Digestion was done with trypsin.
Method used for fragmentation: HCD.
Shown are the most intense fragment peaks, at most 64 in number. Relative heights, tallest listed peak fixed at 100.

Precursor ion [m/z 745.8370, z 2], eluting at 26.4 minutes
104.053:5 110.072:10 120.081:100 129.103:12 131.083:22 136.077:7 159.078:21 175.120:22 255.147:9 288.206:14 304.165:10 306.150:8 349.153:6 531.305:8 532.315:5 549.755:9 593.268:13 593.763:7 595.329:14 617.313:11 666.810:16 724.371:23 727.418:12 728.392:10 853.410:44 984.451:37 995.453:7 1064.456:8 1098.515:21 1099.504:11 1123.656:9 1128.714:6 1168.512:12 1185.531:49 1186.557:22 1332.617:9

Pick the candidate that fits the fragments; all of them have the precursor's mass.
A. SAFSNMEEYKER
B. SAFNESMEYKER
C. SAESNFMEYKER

A: SAFSNMEEYKER.

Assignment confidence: 0.99
Ion assignments:
M immonium	104.053
F immonium	120.081
a(2)	131.083
Y immonium	136.077
b(2)	159.078
y(1)	175.120
y(2)	304.165
b(3)	306.150
internal FSN	349.153
y(8)^2+	549.755
y(9)^2+	593.268
y(4)	595.329
y(10)^2+	666.810
y(5)	724.371
y(6)	853.410
y(7)	984.451
y(8)	1098.515
y(9)-17	1168.512
y(9)	1185.531
y(10)	1332.617